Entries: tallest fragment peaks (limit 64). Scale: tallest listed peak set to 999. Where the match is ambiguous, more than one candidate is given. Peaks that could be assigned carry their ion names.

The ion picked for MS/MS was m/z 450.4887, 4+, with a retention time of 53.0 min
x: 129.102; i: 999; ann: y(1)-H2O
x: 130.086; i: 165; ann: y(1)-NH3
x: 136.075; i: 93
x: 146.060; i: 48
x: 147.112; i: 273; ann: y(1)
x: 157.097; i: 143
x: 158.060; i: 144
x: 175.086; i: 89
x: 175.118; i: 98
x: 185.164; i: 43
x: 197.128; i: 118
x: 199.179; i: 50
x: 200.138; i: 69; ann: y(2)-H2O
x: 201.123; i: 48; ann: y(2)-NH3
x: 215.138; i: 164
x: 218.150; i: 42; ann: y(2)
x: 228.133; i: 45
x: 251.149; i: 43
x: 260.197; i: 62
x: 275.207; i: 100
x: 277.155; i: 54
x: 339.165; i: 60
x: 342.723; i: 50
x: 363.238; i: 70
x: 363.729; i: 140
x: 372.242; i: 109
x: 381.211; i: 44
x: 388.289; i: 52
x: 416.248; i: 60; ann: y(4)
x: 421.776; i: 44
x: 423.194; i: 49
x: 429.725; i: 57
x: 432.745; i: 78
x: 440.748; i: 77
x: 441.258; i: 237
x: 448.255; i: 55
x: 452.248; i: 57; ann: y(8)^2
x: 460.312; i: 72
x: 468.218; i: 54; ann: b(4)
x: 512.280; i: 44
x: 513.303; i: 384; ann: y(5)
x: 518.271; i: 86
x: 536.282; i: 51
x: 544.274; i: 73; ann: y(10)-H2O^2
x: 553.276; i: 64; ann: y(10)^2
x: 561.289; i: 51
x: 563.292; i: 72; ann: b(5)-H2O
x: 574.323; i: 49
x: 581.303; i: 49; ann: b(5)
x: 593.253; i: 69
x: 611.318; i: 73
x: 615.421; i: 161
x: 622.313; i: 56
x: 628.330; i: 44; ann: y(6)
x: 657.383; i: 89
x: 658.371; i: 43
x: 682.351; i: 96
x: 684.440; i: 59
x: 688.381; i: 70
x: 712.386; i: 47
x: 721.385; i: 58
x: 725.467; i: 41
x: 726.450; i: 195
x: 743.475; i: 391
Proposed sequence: [+57.0215]-SVHSLISDFKDPPTAK
Probability: 65%
Lower-ranked matches: SVH[+57.0215]SLISDFKDPPTAK (10%)
These differ only in where the modification sits.

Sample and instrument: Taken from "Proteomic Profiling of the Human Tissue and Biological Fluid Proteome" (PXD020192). Organism of origin: Homo sapiens. Conditions of this sample: material: frontal cortex; clinical group: normal. The sample was digested using trypsin. Data were collected with HCD fragmentation on Q Exactive HF.